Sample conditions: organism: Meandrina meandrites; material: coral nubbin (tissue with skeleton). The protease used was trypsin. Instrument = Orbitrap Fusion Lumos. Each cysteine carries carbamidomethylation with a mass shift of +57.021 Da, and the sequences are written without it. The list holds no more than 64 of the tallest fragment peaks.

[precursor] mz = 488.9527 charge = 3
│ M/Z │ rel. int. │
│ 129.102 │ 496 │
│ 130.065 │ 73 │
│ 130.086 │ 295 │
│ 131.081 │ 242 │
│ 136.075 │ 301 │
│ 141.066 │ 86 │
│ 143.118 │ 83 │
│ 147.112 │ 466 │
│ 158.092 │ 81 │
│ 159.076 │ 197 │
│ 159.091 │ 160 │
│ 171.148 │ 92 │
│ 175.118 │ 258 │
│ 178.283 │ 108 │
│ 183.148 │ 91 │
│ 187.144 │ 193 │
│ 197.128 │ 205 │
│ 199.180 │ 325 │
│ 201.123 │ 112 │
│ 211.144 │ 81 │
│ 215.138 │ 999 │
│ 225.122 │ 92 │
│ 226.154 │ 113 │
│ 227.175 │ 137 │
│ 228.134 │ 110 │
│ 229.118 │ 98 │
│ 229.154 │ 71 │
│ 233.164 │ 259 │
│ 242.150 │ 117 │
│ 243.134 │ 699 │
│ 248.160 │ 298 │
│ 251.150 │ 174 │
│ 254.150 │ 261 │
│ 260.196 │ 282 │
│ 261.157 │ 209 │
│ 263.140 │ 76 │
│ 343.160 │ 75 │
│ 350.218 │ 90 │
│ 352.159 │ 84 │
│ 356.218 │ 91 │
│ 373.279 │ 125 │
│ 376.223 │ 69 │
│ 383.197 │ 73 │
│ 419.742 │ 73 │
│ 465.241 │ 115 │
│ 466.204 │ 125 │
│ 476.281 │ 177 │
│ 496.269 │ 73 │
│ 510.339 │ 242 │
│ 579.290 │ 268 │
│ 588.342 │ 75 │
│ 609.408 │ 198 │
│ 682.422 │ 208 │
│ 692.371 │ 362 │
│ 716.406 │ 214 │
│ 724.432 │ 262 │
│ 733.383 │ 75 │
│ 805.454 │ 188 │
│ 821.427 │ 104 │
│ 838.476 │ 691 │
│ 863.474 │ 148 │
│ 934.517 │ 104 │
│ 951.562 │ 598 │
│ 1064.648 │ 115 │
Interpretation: GTIEILNDVHLIK (near certain, 99%)
Intensity explained: 45% | Bond coverage: 10 of 12 | Measured neutral mass: 1463.836 Da
Peak assignments: 129.10 [y1-H2O], 130.09 [y1-NH3], 131.08 [a2], 141.07 [b2-H2O], 147.11 [y1], 159.08 [b2], 187.14 [y3++], 254.15 [b3-H2O], 260.20 [y2], 343.16 [internal LND], 350.22 [internal VHL], 352.16 [internal DVH], 356.22 [internal IEI], 373.28 [y3], 383.20 [b4-H2O], 419.74 [y7++], 465.24 [internal DVHL], 466.20 [internal NDVH], 476.28 [y8++], 496.27 [b5-H2O], 510.34 [y4], 588.34 [y10-H2O++], 609.41 [y5], 724.43 [y6], 838.48 [y7], 951.56 [y8], 1064.65 [y9]